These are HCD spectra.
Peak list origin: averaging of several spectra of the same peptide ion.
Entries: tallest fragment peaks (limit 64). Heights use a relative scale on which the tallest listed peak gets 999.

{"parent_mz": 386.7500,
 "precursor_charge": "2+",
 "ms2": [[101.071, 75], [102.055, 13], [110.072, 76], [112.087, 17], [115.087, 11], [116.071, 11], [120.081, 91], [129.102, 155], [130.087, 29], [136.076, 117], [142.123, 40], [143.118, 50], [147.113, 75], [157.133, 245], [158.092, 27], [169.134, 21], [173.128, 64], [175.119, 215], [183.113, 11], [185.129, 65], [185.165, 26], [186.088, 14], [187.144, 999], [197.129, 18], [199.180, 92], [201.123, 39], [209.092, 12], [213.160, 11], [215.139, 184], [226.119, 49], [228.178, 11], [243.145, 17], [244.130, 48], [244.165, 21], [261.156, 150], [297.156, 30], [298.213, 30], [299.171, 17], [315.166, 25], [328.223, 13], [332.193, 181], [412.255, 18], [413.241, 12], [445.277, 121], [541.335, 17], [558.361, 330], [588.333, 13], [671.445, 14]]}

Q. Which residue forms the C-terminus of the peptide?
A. K (lysine).

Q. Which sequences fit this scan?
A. TILLANK
Certainty: 99%

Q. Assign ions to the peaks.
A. y1-H2O+ = 129.102, y1-NH3+ = 130.087, y1+ = 147.113, int(LA-CO) = 157.133, int(AN-CO) = 158.092, int(LA) = 185.129, int(AN) = 186.088, a2+ = 187.144, b2-H2O+ = 197.129, b2+ = 215.139, y2-H2O+ = 243.145, y2-NH3+ = 244.130, y2+ = 261.156, int(LLA) = 298.213, int(LAN) = 299.171, y3-NH3+ = 315.166, b3+ = 328.223, y3+ = 332.193, int(LLAN) = 412.255, y4+ = 445.277, y5-NH3+ = 541.335, y5+ = 558.361, y6+ = 671.445